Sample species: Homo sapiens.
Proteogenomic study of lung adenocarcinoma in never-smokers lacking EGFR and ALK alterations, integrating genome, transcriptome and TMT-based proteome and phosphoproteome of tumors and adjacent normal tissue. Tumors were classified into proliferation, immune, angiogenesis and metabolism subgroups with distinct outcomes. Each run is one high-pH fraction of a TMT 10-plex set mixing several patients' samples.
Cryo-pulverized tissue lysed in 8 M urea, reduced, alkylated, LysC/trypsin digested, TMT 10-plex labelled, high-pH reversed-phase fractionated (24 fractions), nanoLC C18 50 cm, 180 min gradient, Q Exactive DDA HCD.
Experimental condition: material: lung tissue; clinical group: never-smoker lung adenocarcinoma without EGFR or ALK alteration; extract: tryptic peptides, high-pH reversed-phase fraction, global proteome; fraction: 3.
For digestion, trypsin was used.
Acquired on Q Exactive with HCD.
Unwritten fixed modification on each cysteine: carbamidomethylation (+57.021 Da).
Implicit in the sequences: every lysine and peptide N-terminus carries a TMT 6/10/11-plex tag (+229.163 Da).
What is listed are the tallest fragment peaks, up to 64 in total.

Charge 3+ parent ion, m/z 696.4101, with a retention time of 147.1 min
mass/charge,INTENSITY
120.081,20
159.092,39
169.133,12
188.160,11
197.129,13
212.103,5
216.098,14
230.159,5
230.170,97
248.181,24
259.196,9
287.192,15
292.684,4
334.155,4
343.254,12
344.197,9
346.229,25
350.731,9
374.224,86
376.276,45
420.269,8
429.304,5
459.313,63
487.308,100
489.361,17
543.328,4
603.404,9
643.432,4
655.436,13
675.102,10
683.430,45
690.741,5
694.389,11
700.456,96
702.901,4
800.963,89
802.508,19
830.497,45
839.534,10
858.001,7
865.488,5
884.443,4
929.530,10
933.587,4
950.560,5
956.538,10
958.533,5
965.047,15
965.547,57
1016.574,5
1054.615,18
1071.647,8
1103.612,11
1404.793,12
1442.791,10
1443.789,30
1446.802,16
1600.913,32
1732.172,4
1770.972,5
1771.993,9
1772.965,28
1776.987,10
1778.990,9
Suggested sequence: GSIPVFWSQRPNLK, 99%
Mods: only the fixed ones; Formula: C92[13C]8H157N23[15N]2O23; Theoretical neutral mass: 2086.2093 Da; Matched intensity: 76%; Bonds covered: 11 of 13; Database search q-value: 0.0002; Source protein: Phosphatidylinositol-3-phosphatase SAC1 (SACM1L, Q9NTJ5); Protein positions: 258-271
Fragment assignments:
487.31 → b3
230.17 → tag ion
700.46 → y4
800.96 → y11^2
374.22 → b2
459.31 → a3
683.43 → b5
830.50 → b6
376.28 → y1
159.09 → imm. W
1600.91 → y11
346.23 → a2
120.08 → imm. F
802.51 → a6
1054.62 → y7-NH3
489.36 → y2
287.19 → b1
216.10 → SQ internal
197.13 → PV internal
655.44 → a5
1404.79 → y9
169.13 → PV-CO internal
694.39 → b10^2
1103.61 → b8
839.53 → y5-NH3
344.20 → PVF internal
603.40 → y3
259.20 → a1
350.73 → y4^2
1071.65 → y7
420.27 → y5-NH3^2
690.74 → precursor-NH3^3
1016.57 → b7
212.10 → PN internal
702.90 → y9^2
334.16 → FW internal